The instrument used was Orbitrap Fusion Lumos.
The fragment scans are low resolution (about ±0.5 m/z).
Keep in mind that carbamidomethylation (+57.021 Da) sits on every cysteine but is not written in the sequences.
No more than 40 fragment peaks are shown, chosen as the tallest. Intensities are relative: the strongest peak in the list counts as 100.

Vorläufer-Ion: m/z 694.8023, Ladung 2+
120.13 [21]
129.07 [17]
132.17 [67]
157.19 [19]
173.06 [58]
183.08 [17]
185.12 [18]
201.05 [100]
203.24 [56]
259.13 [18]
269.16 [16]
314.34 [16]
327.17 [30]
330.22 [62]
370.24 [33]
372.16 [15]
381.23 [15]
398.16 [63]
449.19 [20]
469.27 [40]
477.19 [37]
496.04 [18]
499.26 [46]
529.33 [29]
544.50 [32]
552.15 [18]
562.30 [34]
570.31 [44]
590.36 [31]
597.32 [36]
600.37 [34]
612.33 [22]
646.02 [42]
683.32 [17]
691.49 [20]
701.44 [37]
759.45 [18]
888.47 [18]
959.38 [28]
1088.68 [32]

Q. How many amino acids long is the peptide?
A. It has 12 residues.

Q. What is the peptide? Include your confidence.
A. AEEFLTAS[+79.9663]QEAL (confidence 0.90) / AEEFLT[+79.9663]ASQEAL (confidence 0.10)
The fragments leave the site open.

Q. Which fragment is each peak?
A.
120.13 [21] F immonium
129.07 [17] unknown
132.17 [67] y_1+
157.19 [19] unknown
173.06 [58] a_2+
183.08 [17] b_2-H2O+
185.12 [18] y_2-H2O+
201.05 [100] b_2+
203.24 [56] y_2+
259.13 [18] unknown
269.16 [16] unknown
314.34 [16] unknown
327.17 [30] unknown
330.22 [62] b_3+
370.24 [33] unknown
372.16 [15] unknown
381.23 [15] unknown
398.16 [63] unknown
449.19 [20] a_4+
469.27 [40] unknown
477.19 [37] b_4+
496.04 [18] unknown
499.26 [46] unknown
529.33 [29] y_5-H3PO4+
544.50 [32] unknown
552.15 [18] unknown
562.30 [34] a_5+
570.31 [44] unknown
590.36 [31] b_5+
597.32 [36] unknown
600.37 [34] y_6-H3PO4+
612.33 [22] unknown
646.02 [42] precursor-H3PO4++
683.32 [17] unknown
691.49 [20] b_6+
701.44 [37] y_7-H3PO4+
759.45 [18] unknown
888.47 [18] unknown
959.38 [28] b_9-H3PO4+
1088.68 [32] unknown

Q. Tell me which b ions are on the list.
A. b2, b3, b4, b5 and b6.

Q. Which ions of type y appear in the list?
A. y1 and y2.